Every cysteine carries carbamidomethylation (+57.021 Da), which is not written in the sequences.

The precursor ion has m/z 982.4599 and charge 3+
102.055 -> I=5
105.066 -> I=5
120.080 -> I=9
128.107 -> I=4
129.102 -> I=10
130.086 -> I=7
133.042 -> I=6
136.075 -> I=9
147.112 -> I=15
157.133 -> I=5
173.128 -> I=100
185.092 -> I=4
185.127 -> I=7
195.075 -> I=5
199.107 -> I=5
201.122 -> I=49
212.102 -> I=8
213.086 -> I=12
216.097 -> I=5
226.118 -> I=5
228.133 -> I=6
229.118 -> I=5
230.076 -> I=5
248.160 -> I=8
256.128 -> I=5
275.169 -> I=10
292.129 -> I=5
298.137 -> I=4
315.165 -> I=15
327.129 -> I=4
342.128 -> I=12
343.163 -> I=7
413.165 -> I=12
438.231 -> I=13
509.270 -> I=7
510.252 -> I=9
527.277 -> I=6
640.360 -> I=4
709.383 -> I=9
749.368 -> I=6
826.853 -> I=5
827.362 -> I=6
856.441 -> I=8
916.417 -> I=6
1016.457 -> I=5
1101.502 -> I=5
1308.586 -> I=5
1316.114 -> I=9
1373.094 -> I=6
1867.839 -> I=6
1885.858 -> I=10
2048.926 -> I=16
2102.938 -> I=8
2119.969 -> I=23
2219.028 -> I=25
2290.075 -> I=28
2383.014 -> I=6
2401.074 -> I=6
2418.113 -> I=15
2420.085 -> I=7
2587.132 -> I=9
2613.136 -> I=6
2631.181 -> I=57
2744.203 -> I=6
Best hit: SINPDEAVAYGAAVQGAILTGQSTSEETK, carrying a calcium ion in place of two protons (+37.947 Da) at an undetermined site
Estimated confidence: 40%
Precursor neutral mass: 2944.358 Da
Marked peaks:
102.055 -> I=5 imm E
105.066 -> I=5 n/a
120.080 -> I=9 n/a
128.107 -> I=4 n/a
129.102 -> I=10 y1-H2O
130.086 -> I=7 y1-NH3
133.042 -> I=6 n/a
136.075 -> I=9 imm Y
147.112 -> I=15 y1
157.133 -> I=5 AI-CO internal
173.128 -> I=100 a2
185.092 -> I=4 PD-CO internal
185.127 -> I=7 AI internal
195.075 -> I=5 n/a
199.107 -> I=5 n/a
201.122 -> I=49 b2
212.102 -> I=8 NP internal
213.086 -> I=12 PD internal
216.097 -> I=5 QS internal
226.118 -> I=5 n/a
228.133 -> I=6 IN internal
229.118 -> I=5 n/a
230.076 -> I=5 n/a
248.160 -> I=8 y2
256.128 -> I=5 n/a
275.169 -> I=10 n/a
292.129 -> I=5 AYG internal
298.137 -> I=4 b3-NH3
315.165 -> I=15 b3
327.129 -> I=4 NPD internal
342.128 -> I=12 PDE internal
343.163 -> I=7 n/a
413.165 -> I=12 PDEA internal
438.231 -> I=13 n/a
509.270 -> I=7 n/a
510.252 -> I=9 n/a
527.277 -> I=6 n/a
640.360 -> I=4 n/a
709.383 -> I=9 n/a
749.368 -> I=6 n/a
826.853 -> I=5 n/a
827.362 -> I=6 n/a
856.441 -> I=8 n/a
916.417 -> I=6 n/a
1016.457 -> I=5 y20-NH3(2+)
1101.502 -> I=5 y22-NH3(2+)
1308.586 -> I=5 n/a
1316.114 -> I=9 y26(2+)
1373.094 -> I=6 n/a
1867.839 -> I=6 y19-H2O
1885.858 -> I=10 y19
2048.926 -> I=16 y20
2102.938 -> I=8 y21-NH3
2119.969 -> I=23 y21
2219.028 -> I=25 y22
2290.075 -> I=28 y23
2383.014 -> I=6 n/a
2401.074 -> I=6 y24-H2O
2418.113 -> I=15 n/a
2420.085 -> I=7 n/a
2587.132 -> I=9 n/a
2613.136 -> I=6 n/a
2631.181 -> I=57 y26
2744.203 -> I=6 n/a

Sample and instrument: Peptides were generated by digestion with trypsin. Spectra were acquired on Q Exactive. Where isotope peaks gave a fragment's charge, it was converted to its singly charged m/z.